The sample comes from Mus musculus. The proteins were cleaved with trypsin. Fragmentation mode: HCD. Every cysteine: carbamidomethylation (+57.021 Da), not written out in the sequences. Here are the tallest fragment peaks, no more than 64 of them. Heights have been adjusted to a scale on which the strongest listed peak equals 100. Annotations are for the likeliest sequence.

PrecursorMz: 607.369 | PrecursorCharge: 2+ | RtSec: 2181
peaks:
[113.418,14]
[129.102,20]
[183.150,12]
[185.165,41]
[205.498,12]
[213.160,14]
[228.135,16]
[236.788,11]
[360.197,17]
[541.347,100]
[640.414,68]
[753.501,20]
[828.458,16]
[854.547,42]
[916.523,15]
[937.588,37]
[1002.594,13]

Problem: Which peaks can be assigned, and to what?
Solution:
  185.17 a2
  213.16 b2
  360.20 b3
  541.35 y5
  640.41 y6
  753.50 y7
  854.55 y8
  937.59 y9-CH4SO

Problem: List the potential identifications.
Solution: LVM(+15.99)TLVPVGLR (0.99)

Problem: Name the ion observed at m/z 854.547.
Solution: What appears at m/z 854.547 is y8, namely the last 8 residues (TLVPVGLR), charge 1+.

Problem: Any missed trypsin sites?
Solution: There are none.

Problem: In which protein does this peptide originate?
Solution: Sodium/myo-inositol cotransporter (Slc5a3, Q9JKZ2), residues 354 to 364.

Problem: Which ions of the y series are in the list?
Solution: y5, y6, y7 and y8.